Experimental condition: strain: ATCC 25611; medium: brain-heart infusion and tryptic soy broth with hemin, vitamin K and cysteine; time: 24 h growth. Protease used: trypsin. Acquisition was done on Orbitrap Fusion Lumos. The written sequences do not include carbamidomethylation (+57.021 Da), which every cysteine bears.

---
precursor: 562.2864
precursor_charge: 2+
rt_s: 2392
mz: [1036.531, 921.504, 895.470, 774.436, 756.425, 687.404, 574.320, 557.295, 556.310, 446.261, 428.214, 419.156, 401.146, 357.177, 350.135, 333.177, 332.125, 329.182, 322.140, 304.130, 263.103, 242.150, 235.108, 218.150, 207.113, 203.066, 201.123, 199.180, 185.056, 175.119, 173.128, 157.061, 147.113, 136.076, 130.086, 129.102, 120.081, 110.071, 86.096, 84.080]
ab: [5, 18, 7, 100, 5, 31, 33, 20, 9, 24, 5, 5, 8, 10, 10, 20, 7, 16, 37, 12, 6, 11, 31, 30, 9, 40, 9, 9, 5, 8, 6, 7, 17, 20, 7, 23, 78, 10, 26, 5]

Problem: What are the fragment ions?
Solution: 84.080: imm. K-NH3; 86.096: imm. L/I; 120.081: imm. F; 129.102: y1-H2O; 130.086: y1-NH3; 147.113: y1; 185.056: b2-H2O; 201.123: y2-NH3; 203.066: b2; 207.113: int FS-CO; 218.150: y2; 235.108: int FS; 242.150: int IQ; 263.103: int N[+0.9840]F; 322.140: a3; 329.182: int SIQ; 332.125: b3-H2O; 333.177: y3; 350.135: b3; 357.177: int QLD; 419.156: b4-H2O; 428.214: int QLDA; 446.261: y4; 556.310: y5-H2O; 557.295: y5-NH3; 574.320: y5; 687.404: y6; 756.425: y7-H2O; 774.436: y7; 921.504: y8; 1036.531: y9

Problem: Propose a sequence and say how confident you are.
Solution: SN[+0.9840]FSIQLDAK
Posterior probability: 99%

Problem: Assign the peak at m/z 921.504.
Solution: m/z 921.504 = y8; the last 8 residues (FSIQLDAK), charge 1+.